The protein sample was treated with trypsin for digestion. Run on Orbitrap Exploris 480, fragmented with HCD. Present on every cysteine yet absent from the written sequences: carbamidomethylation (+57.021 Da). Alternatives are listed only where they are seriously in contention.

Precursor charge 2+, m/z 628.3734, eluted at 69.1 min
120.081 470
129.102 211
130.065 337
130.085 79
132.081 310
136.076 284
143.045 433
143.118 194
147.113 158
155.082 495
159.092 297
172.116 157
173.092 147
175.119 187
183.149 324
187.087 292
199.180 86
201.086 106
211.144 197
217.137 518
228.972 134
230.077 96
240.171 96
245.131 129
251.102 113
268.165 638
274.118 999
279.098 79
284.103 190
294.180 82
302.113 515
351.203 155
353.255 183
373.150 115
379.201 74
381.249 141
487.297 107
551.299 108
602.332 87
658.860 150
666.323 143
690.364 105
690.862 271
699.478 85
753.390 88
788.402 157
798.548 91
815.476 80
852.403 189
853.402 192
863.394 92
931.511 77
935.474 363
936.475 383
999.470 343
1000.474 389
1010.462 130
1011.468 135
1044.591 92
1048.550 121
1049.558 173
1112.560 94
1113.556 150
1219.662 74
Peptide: EAAWVVVQLIK (0.90)
Mods: none; Monoisotopic mass: 1254.7336 Da; Mass error: -1.1 ppm; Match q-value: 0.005; Neutral mass: 1254.732 Da
What each peak is: 129.102 [y1-18], 130.085 [y1-17], 147.113 [y1], 159.092 [immonium W], 173.092 [a2], 201.086 [b2], 699.478 [y6], 798.548 [y7]